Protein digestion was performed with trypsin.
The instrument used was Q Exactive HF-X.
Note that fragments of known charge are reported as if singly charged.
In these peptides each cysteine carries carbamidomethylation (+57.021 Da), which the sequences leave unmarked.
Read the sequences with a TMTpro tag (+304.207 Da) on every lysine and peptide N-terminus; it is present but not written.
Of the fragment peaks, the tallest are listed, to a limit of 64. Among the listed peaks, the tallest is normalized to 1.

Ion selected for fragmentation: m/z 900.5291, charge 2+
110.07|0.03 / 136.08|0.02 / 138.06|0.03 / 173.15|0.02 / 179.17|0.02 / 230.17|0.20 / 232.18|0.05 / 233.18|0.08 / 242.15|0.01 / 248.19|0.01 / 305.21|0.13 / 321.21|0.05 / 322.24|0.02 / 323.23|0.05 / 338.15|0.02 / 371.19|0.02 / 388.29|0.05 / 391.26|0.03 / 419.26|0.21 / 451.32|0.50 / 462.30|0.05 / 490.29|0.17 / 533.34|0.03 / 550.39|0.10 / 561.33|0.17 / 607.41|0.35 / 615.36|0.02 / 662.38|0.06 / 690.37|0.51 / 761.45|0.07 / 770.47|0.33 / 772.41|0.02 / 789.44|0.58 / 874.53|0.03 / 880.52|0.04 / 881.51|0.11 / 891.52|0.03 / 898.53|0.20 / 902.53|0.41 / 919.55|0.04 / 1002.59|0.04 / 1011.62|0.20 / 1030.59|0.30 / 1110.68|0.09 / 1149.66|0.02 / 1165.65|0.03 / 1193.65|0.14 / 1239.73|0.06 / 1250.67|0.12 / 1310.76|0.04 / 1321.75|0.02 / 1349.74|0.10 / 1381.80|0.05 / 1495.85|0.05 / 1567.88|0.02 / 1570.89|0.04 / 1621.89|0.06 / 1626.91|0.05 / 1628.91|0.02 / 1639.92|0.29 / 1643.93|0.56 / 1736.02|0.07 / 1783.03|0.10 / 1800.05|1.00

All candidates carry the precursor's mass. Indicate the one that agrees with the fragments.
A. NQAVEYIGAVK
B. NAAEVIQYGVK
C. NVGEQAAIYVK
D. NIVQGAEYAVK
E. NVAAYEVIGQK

B = NAAEVIQYGVK.

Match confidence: high
Labelled peaks: imm Y at 136.08, int. IQ at 242.15, intact tag at 305.21, int. AAEV at 371.19, a(1) at 391.26, b(1) at 419.26, y(1) at 451.32, a(2) at 462.30, b(2) at 490.29, a(3) at 533.34, y(2) at 550.39, b(3) at 561.33, y(3) at 607.41, a(4) at 662.38, b(4) at 690.37, a(5) at 761.45, y(4) at 770.47, b(5)-NH3 at 772.41, b(5) at 789.44, a(6) at 874.53, y(5)-NH3 at 881.51, prec-H2O++ at 891.52, y(5) at 898.53, b(6) at 902.53, a(7) at 1002.59, y(6) at 1011.62, b(7) at 1030.59, y(7) at 1110.68, a(8) at 1165.65, b(8) at 1193.65, y(8) at 1239.73, b(9) at 1250.67, y(9) at 1310.76, a(10) at 1321.75, b(10) at 1349.74, y(10) at 1381.80, prec at 1800.05